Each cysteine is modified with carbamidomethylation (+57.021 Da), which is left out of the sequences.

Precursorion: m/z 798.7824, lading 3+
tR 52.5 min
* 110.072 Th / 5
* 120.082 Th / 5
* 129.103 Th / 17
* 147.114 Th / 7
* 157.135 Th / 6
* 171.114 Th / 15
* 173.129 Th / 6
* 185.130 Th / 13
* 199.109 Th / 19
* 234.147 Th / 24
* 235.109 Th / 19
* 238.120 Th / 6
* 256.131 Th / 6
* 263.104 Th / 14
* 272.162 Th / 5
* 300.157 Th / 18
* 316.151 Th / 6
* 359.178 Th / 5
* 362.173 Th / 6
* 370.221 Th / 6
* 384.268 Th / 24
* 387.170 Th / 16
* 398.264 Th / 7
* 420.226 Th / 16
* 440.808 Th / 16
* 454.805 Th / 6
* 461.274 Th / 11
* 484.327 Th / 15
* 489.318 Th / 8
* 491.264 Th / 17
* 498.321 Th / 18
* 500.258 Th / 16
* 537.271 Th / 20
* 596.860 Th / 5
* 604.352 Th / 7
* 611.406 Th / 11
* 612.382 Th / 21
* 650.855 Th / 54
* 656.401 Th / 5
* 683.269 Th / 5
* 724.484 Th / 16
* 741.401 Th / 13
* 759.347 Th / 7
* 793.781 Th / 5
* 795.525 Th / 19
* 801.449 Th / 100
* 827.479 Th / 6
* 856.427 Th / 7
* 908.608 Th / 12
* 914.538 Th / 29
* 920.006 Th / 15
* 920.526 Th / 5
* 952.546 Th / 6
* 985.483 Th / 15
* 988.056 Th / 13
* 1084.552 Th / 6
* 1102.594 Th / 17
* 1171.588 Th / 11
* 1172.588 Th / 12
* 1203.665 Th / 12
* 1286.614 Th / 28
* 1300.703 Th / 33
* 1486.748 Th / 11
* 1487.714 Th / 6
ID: RNVKLIALSIDSVEDHLAWSK
Assignment confidence: firm, 99%
Modified residues: none
Chemical formula: C107H176N30O32
Precursor error: +7.8 ppm
Source protein: Peroxiredoxin-6 (PRDX6, P30041)
Residues: 64-84
Species: Homo sapiens
Identified fragments:
* 110.072 Th / 5 (Imm-H)
* 120.082 Th / 5 (?)
* 129.103 Th / 17 (y1-H2O)
* 147.114 Th / 7 (y1)
* 157.135 Th / 6 (?)
* 171.114 Th / 15 (?)
* 173.129 Th / 6 (?)
* 185.130 Th / 13 (?)
* 199.109 Th / 19 (?)
* 234.147 Th / 24 (y2)
* 235.109 Th / 19 (?)
* 238.120 Th / 6 (?)
* 256.131 Th / 6 (?)
* 263.104 Th / 14 (?)
* 272.162 Th / 5 (int ALS)
* 300.157 Th / 18 (?)
* 316.151 Th / 6 (int SID)
* 359.178 Th / 5 (?)
* 362.173 Th / 6 (?)
* 370.221 Th / 6 (b3)
* 384.268 Th / 24 (?)
* 387.170 Th / 16 (?)
* 398.264 Th / 7 (b7^2+)
* 420.226 Th / 16 (y3)
* 440.808 Th / 16 (?)
* 454.805 Th / 6 (b8^2+)
* 461.274 Th / 11 (?)
* 484.327 Th / 15 (?)
* 489.318 Th / 8 (b9-H2O^2+)
* 491.264 Th / 17 (y4)
* 498.321 Th / 18 (b4)
* 500.258 Th / 16 (?)
* 537.271 Th / 20 (?)
* 596.860 Th / 5 (?)
* 604.352 Th / 7 (y5)
* 611.406 Th / 11 (b5)
* 612.382 Th / 21 (b11^2+)
* 650.855 Th / 54 (?)
* 656.401 Th / 5 (?)
* 683.269 Th / 5 (?)
* 724.484 Th / 16 (b6)
* 741.401 Th / 13 (y6)
* 759.347 Th / 7 (?)
* 793.781 Th / 5 (?)
* 795.525 Th / 19 (b7)
* 801.449 Th / 100 (?)
* 827.479 Th / 6 (b15^2+)
* 856.427 Th / 7 (y7)
* 908.608 Th / 12 (b8)
* 914.538 Th / 29 (?)
* 920.006 Th / 15 (?)
* 920.526 Th / 5 (?)
* 952.546 Th / 6 (b17^2+)
* 985.483 Th / 15 (y8)
* 988.056 Th / 13 (b18^2+)
* 1084.552 Th / 6 (y9)
* 1102.594 Th / 17 (?)
* 1171.588 Th / 11 (y10)
* 1172.588 Th / 12 (y10 iso1)
* 1203.665 Th / 12 (?)
* 1286.614 Th / 28 (y11)
* 1300.703 Th / 33 (?)
* 1486.748 Th / 11 (y13)
* 1487.714 Th / 6 (?)

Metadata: Derived from Homo sapiens. The protease used was trypsin. Peptides were fragmented with HCD.